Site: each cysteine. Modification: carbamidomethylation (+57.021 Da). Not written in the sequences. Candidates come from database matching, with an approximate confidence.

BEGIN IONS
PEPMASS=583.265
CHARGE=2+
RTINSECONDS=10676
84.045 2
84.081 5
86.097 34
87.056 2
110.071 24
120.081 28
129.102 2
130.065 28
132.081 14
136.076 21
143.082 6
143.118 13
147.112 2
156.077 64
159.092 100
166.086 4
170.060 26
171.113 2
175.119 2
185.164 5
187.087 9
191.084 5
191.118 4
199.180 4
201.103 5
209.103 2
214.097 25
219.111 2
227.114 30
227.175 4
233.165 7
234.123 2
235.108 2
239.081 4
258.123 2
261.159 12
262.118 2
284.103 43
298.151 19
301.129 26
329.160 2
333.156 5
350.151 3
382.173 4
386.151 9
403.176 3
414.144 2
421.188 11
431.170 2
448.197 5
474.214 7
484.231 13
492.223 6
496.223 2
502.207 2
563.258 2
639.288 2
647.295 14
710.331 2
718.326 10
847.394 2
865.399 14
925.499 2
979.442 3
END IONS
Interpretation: WNFAYWAAH
Match probability: 0.99
Next best: none in contention
Modifications: none
Explained intensity: 66%
Bond coverage: 8 of 8
Protein's organism: Homo sapiens
Order not shown by the fragments: none
Fragment assignments: N immonium (87.056), H immonium (110.071), F immonium (120.081), Y immonium (136.076), int. AA (143.082), y(1) (156.077), W immonium (159.092), int. FA-CO (191.118), y(2)-H2O (209.103), int. FA (219.111), y(2) (227.114), int. NF-CO (234.123), int. AY (235.108), int. WA (258.123), int. NF (262.118), b(2)-NH3 (284.103), y(3) (298.151), b(2) (301.129), int. WAA (329.160), int. NFA (333.156), int. YW (350.151), int. FAY (382.173), int. AYW (421.188), b(3)-NH3 (431.170), b(3) (448.197), y(4) (484.231), int. AYWA (492.223), int. NFAY (496.223), b(4)-NH3 (502.207), y(5) (647.295), y(6) (718.326), y(7) (865.399), y(8) (979.442)

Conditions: Sample from Homo sapiens. The sample: material: peripheral blood mononuclear cell nuclear extract; treatment: none (nuclear proteome); extract: nuclear extract, FASP digest; method: label-free, SAX fractionation; fraction: SAX pH 5. Fragmentation type: HCD.